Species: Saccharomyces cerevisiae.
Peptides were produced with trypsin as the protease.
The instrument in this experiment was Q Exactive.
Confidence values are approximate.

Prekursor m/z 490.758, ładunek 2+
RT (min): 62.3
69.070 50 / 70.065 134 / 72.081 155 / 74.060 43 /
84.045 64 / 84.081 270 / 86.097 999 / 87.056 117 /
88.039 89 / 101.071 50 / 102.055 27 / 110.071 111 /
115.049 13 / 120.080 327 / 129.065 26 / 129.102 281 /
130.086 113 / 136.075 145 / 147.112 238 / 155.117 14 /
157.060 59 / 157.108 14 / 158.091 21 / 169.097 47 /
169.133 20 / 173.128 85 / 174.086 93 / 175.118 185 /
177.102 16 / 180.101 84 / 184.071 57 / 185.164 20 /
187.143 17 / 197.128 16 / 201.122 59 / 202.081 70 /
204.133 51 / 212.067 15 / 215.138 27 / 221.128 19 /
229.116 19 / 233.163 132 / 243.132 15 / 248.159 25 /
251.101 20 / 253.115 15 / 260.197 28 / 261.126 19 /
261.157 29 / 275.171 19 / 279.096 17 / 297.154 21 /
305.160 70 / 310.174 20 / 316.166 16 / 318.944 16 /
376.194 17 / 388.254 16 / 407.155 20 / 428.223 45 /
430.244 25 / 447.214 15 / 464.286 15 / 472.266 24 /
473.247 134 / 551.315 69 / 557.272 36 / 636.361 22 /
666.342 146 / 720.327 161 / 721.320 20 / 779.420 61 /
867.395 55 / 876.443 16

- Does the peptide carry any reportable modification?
  No, none to report.

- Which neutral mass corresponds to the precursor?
  With 1.00728 as the proton mass, (m/z − 1.00728) × 2 = 979.501 Da.

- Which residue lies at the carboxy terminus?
  K, that is, lysine.

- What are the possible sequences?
  NSIDYQLK
How sure: secure

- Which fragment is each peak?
  147.112 is y1, 260.197 is y2, 388.254 is y3, 551.315 is y4, 666.342 is y5, 779.420 is y6, 202.081 is b2, 129.102 is y1-H2O, 130.086 is y1-NH3, 184.071 is b2-H2O, 297.154 is b3-H2O, 87.056 is a1, 174.086 is a2, 407.155 is DYQ internal, 84.045 is immonium Q-NH3, 84.081 is immonium K-NH3, 86.097 is immonium L/I, 88.039 is immonium D, 101.071 is immonium Q, 136.075 is immonium Y